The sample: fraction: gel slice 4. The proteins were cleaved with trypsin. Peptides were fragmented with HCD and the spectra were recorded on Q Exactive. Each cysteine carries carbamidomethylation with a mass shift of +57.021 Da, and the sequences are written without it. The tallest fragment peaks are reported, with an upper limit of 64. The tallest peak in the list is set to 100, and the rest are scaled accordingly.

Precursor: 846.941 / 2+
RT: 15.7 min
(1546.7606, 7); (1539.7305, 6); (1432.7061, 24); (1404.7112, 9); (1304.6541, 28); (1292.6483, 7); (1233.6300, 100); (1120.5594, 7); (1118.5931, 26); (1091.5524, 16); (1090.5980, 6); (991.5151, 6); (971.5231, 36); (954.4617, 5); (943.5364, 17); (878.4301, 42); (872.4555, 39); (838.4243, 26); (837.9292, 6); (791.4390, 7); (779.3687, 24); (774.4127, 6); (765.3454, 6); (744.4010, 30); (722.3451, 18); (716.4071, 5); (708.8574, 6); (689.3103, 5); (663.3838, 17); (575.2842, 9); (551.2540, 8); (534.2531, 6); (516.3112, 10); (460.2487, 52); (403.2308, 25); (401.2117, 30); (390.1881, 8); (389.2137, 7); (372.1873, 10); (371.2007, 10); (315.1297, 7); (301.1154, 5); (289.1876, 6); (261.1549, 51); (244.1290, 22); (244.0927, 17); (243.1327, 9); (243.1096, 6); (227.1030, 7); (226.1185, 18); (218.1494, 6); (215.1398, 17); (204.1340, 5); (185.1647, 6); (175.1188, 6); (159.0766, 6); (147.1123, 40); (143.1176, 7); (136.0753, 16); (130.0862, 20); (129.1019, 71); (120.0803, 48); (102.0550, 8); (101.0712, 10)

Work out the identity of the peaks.
y_1 = 147.1123, y_2 = 261.1549, y_3 = 389.2137, y_4 = 460.2487, y_5 = 575.2842, y_6 = 722.3451, y_11 = 1292.6483, b_3 = 401.2117, b_6 = 744.4010, b_7 = 872.4555, b_8 = 971.5231, b_9 = 1118.5931, b_10 = 1233.6300, b_11 = 1304.6541, b_12 = 1432.7061, b_13 = 1546.7606, y_1-18 = 129.1019, y_1-17 = 130.0862, y_2-17 = 244.1290, y_3-18 = 371.2007, y_3-17 = 372.1873, b_2-18 = 227.1030, a_6 = 716.4071, a_8 = 943.5364, a_9 = 1090.5980, a_12 = 1404.7112, p-18(2+) = 837.9292, p-17(2+) = 838.4243, internal QN = 243.1096, internal DAQ = 315.1297, imm(Q) = 101.0712, imm(F) = 120.0803

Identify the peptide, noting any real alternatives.
(ac)-TTRPFVQVFDAQNK
P(correct): 0.99

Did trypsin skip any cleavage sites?
Zero.

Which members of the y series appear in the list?
y1, y2, y3, y4, y5, y6 and y11.